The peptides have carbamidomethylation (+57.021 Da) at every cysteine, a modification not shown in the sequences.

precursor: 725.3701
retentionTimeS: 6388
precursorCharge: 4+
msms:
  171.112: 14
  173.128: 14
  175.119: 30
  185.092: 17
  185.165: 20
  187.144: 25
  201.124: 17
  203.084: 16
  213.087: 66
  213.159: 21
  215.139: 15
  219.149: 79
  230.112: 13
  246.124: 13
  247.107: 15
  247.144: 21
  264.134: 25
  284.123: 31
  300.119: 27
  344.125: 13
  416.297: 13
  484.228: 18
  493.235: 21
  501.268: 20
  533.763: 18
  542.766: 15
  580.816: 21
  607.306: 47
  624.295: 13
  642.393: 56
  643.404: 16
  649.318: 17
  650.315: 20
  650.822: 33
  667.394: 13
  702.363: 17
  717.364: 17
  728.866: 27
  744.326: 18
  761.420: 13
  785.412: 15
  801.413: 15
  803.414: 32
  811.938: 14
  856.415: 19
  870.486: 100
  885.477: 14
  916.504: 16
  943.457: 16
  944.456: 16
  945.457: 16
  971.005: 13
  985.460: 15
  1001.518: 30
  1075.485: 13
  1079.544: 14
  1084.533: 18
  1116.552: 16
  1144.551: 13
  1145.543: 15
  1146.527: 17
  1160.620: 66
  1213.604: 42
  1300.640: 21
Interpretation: AASVATGLATDGDFTATGLPHRVENGLTR 60%
Observed mass: 2897.451 Da
Peaks accounted for:
ion	m/z
y1	175.12
b3	230.11
b6	501.27
y10-H2O++	580.82
y18++	971.01
y10-H2O	1160.62

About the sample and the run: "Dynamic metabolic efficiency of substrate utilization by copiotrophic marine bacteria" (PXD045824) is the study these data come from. Organisms in this study: Alteromonas macleodii and Ruegeria pomeroyi DSS-3. Protein digestion was performed with trypsin. The mass spectrometer was Orbitrap Fusion.